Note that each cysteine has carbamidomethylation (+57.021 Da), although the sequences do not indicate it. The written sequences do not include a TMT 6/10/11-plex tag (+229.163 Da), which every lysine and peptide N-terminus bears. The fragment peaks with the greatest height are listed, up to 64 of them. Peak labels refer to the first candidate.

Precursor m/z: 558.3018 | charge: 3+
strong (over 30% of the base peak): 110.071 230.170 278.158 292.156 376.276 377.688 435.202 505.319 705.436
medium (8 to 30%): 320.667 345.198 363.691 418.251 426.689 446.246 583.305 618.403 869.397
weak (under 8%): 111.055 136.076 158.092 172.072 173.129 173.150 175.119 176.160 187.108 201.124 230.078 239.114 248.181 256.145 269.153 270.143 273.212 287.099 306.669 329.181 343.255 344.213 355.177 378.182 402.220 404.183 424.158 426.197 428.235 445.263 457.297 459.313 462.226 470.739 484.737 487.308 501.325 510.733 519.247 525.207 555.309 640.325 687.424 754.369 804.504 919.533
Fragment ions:
376.276 → y1 +K
505.319 → y2 +E
618.403 → y3 +L
705.436 → y4 +S
804.504 → y5 +V
919.533 → y6 +D
345.198 → b1 +D
446.246 → b2 +T
583.305 → b3 +H
292.156 → b3++
640.325 → b4 +G
320.667 → b4++
754.369 → b5 +N
377.688 → b5++
869.397 → b6 +D
435.202 → b6++
484.737 → b7++ +V
487.308 → y2-H2O
687.424 → y4-H2O
344.213 → y4-H2O++
428.235 → b2-H2O
426.197 → b6-H2O++
426.689 → b6-NH3++
519.247 → b8-H2O++
418.251 → a2
555.309 → a3
172.072 → int. GN
173.129 → int. SL-CO
187.108 → int. VS
201.124 → int. SL
230.078 → int. ND
239.114 → int. TH
287.099 → int. GND
424.158 → int. HGND
110.071 → immonium H
230.170 → cleaved tag
Possible peptides:
* DTHGNDVSLEK, very high
PTMs: only the fixed ones
Error: +0.1 ppm
Share of listed intensity explained: 77%
Cleavages seen: 10 of 10
Precursor neutral mass: 1671.884 Da

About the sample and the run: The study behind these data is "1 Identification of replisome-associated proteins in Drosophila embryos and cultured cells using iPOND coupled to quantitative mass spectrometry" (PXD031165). Sampled organism(s): Drosophila melanogaster. Recorded for this sample: extract: iPOND streptavidin pull-down of EdU-labelled nascent chromatin; multiplexed conditions: EdU pulse and thymidine chase replicates. Proteins were cut into peptides with trypsin. How were the ions fragmented? By HCD.